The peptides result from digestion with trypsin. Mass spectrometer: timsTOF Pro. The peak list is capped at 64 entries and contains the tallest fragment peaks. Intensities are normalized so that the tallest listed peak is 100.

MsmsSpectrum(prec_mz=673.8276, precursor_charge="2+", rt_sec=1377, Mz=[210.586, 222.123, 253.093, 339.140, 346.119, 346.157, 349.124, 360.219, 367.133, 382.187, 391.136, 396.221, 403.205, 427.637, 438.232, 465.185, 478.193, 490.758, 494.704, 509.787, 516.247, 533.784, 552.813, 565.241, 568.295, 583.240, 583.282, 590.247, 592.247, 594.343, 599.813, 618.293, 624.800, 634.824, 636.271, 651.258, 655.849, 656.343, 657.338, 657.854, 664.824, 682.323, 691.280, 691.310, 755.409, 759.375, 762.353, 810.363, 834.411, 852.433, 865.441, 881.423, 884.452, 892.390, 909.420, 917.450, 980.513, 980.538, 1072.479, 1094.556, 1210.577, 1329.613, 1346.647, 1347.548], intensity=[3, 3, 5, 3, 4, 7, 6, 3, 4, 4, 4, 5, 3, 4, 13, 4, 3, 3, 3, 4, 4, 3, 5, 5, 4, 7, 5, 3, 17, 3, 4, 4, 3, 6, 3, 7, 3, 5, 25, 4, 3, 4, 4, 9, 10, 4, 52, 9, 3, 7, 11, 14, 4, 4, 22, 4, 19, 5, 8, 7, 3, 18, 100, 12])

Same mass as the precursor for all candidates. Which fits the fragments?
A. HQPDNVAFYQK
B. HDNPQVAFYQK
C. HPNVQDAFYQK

HDNPQVAFYQK, option B.

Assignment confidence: 99%
Assignments:
b2	253.093
a3	339.140
b6 2+	346.157
b3-H2O	349.124
b3	367.133
int(PQVA)	396.221
y3	438.232
y8 2+	490.758
b5	592.247
y5	656.343
p-H2O 2+	664.824
b6	691.310
y6	755.409
b7	762.353
a8	881.423
b8-NH3	892.390
b8	909.420
y8	980.513
b9	1072.479
y9	1094.556
p	1346.647